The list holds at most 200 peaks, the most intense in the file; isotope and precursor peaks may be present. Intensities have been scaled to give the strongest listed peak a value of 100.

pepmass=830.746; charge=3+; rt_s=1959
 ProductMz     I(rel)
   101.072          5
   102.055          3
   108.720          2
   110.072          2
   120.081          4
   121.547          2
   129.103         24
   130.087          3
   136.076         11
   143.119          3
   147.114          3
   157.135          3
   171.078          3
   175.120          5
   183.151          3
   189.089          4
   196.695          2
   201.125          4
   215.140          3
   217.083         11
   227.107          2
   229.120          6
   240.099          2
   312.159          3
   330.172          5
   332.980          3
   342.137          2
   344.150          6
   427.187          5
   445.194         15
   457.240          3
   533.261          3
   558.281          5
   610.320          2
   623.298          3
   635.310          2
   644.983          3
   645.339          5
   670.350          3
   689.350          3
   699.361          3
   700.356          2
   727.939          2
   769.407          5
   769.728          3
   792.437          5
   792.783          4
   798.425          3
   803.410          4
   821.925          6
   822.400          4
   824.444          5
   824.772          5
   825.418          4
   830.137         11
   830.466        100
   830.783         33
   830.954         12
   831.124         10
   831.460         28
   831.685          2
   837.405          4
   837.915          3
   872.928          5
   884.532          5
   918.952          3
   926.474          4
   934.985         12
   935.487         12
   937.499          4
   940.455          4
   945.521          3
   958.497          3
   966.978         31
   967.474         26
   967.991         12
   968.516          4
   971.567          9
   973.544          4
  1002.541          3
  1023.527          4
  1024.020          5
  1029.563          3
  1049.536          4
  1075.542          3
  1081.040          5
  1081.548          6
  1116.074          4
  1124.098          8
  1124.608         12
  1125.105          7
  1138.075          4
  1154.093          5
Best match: TDLDLPWEM[+15.9949]TDKAEALKEQAGL
Est. probability: 90%
Mods: oxidation on M9
Chemical formula: C108H172N26O39S
Monoisotopic mass: 2489.1996 Da
Bonds covered: 6 of 21
Protein: S-adenosylmethionine synthase (metK, A0A8S0X6W3)
Species: Acididesulfobacillus acetoxydans
Precursor neutral mass: 2489.216 Da
Residues the ladder does not order: T1-D2, P6-W7, E8-K12, A13-L22
Peak annotations: [(966.978, "y17^2+"), (967.474, "y17^2+ 13C"), (445.194, "b4"), (934.985, "y17-CH4SO^2+"), (935.487, "y17-CH4SO^2+ 13C"), (217.083, "b2"), (1081.548, "y19^2+ 13C"), (344.150, "int. DLD"), (427.187, "b4-H2O"), (1024.020, "y18^2+ 13C"), (1081.040, "y19^2+"), (558.281, "b5"), (101.072, "Imm-Q"), (330.172, "b3"), (825.418, "y15^2+"), (189.089, "a2"), (1023.527, "y18^2+"), (312.159, "b3-H2O"), (1029.563, "y10"), (102.055, "Imm-E")]

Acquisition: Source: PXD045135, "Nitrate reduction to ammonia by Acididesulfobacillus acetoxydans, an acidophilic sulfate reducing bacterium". organism=Acididesulfobacillus acetoxydans. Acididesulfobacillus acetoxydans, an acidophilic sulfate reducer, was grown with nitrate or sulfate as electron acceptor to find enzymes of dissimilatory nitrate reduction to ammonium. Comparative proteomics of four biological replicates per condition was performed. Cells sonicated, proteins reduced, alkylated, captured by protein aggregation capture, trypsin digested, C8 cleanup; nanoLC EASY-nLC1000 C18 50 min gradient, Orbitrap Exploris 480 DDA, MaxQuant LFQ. Proteins were cut into peptides with trypsin. MS instrument: Orbitrap Exploris 480 | fragmentation: HCD.